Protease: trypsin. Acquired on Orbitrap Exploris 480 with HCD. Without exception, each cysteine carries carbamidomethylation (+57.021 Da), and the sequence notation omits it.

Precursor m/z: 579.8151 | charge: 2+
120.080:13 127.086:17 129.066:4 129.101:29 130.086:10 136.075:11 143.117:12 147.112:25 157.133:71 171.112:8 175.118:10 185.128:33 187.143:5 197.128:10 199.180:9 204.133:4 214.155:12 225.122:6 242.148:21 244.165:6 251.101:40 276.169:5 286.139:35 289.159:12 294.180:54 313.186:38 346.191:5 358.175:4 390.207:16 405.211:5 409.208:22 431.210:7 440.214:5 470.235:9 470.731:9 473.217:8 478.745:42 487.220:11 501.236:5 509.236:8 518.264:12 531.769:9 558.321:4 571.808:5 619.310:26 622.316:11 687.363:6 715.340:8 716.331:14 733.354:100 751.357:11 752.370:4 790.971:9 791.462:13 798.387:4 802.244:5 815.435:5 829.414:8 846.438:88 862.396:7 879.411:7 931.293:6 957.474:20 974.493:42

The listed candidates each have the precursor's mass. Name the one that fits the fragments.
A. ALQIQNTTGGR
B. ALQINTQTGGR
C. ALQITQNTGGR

Answer B: ALQINTQTGGR.

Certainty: 0.99
Identified fragments: y1 (175.118) | y3 (289.159) | y4 (390.207) | y5 (518.264) | y6 (619.310) | y7 (733.354) | y8 (846.438) | y9 (974.493) | b2 (185.128) | b3 (313.186) | y5-NH3 (501.236) | y7-H2O (715.340) | y7-NH3 (716.331) | y7-H2O 2+ (358.175) | y8-NH3 (829.414) | y9-NH3 (957.474) | y9-H2O 2+ (478.745) | a2 (157.133) | internal LQ-CO (214.155) | internal LQ (242.148)